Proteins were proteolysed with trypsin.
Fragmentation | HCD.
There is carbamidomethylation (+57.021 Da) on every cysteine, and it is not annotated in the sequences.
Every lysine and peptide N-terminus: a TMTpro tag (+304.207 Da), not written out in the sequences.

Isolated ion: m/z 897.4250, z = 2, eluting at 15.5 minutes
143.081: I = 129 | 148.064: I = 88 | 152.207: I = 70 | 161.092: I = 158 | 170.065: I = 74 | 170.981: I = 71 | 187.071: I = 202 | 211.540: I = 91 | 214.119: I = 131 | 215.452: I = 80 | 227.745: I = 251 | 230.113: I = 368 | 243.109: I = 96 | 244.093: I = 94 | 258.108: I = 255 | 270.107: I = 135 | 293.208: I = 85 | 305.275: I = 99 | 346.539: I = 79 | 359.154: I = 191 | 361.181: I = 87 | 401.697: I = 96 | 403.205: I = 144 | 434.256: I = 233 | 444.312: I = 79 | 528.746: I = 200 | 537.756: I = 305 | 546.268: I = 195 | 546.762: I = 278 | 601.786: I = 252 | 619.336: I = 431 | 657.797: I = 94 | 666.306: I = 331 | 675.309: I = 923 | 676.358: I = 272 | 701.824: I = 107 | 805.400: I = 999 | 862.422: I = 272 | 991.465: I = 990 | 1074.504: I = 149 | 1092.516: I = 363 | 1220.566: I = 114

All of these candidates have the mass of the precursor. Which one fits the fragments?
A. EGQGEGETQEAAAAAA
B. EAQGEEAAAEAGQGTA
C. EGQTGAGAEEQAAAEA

A. b and y ions with a match: 9 for A, 1 for B and 2 for C.

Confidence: confident
Fragment matches: 161.092 = y(2) +AA; 434.256 = b(1) +E; 619.336 = b(3) +GQ; 676.358 = b(4) +G; 805.400 = b(5) +E; 862.422 = b(6) +G; 991.465 = b(7) +E; 1092.516 = b(8) +T; 1220.566 = b(9) +Q; 143.081 = y(2)-18; 214.119 = y(3)-18; 1074.504 = b(8)-18; 187.071 = internal GE; 230.113 = internal TQ; 243.109 = internal GQG; 244.093 = internal GEG; 258.108 = internal QE; 359.154 = internal ETQ